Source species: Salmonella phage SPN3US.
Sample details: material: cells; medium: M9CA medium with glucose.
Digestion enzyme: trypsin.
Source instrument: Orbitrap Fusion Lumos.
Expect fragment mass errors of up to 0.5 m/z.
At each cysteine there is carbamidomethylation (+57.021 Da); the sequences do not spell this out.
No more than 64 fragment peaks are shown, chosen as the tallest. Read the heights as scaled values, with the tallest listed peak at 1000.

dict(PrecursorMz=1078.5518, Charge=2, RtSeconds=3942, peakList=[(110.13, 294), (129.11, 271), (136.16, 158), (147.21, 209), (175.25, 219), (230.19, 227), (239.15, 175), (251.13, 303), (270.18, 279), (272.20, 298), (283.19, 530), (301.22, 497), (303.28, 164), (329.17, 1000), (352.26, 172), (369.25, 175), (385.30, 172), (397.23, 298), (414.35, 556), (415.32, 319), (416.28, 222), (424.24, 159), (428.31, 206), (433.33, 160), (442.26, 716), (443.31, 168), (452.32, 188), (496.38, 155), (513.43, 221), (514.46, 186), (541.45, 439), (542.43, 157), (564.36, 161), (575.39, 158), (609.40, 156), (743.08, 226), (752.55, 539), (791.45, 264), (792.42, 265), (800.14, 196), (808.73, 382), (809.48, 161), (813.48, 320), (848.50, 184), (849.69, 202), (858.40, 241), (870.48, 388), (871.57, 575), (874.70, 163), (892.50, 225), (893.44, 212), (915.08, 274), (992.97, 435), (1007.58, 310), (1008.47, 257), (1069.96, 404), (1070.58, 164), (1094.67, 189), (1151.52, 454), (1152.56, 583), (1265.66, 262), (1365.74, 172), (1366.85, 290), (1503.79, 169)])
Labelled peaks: 110.13 is H immonium, 136.16 is Y immonium, 175.25 is y1+, 230.19 is b3+, 272.20 is y2-NH3+, 301.22 is a4+, 329.17 is b4+, 424.24 is b5-H2O+, 442.26 is b5+, 443.31 is b5+ 13C, 452.32 is y3+, 513.43 is a6+, 541.45 is b6+, 542.43 is b6+ 13C, 575.39 is b12++, 743.08 is y13-H2O++, 791.45 is b8+, 808.73 is y14++, 813.48 is y6+, 870.48 is y7+, 892.50 is b9+, 992.97 is y18++, 1007.58 is y8+, 1069.96 is p-H2O++, 1094.67 is y9+, 1151.52 is y10+, 1365.74 is y12+
Putative peptide: GDGVIVLHTIGSHGPTYYNR
Assignment confidence: very high, 99%
Also possible: none close
Molecular formula: C96H146N28O29; Precursor mass error: +3.7 ppm; Bond coverage: 14 of 19; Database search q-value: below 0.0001; Order taken from the database: G1-D2, L7-H8, P15-Y17, Y18-N19